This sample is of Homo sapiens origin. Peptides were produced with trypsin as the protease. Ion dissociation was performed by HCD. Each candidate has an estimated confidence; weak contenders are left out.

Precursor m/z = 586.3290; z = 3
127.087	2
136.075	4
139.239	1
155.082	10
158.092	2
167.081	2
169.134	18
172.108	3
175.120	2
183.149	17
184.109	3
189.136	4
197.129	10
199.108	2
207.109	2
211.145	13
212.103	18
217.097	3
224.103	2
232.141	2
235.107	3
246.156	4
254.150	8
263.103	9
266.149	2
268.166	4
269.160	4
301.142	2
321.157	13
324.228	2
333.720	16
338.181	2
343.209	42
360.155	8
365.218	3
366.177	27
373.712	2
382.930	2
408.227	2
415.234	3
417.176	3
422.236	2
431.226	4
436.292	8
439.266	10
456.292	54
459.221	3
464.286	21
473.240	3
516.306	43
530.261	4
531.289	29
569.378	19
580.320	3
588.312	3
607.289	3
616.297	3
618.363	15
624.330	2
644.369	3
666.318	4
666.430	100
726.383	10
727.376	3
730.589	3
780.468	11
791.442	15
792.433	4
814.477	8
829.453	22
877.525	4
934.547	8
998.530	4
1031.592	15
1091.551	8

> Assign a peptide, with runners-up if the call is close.
FDPVGPLPGPNPILPGR(me)
Probability: 0.99

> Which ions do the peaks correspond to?
189.136 y1; 246.156 y2; 343.209 y3; 172.108 y3^2; 456.292 y4; 569.378 y5; 666.430 y6; 333.720 y6^2; 780.468 y7; 877.525 y8; 439.266 y8^2; 934.547 y9; 1031.592 y10; 516.306 y10^2; 263.103 b2; 360.155 b3; 459.221 b4; 726.383 b7; 1091.551 b11; 235.107 a2; 431.226 a4; 127.087 internal GP-CO; 155.082 internal GP; 169.134 internal PV-CO; 183.149 internal PL-CO; 184.109 internal PN-CO; 197.129 internal PV; 211.145 internal PL; 212.103 internal PN; 254.150 internal PVG; 268.166 internal GPL; 324.228 internal PIL; 365.218 internal GPLP; 366.177 internal PGPN; 422.236 internal PNPI; 464.286 internal PVGPL

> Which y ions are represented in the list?
y1, y2, y3, y4, y5, y6, y7, y8, y9 and y10.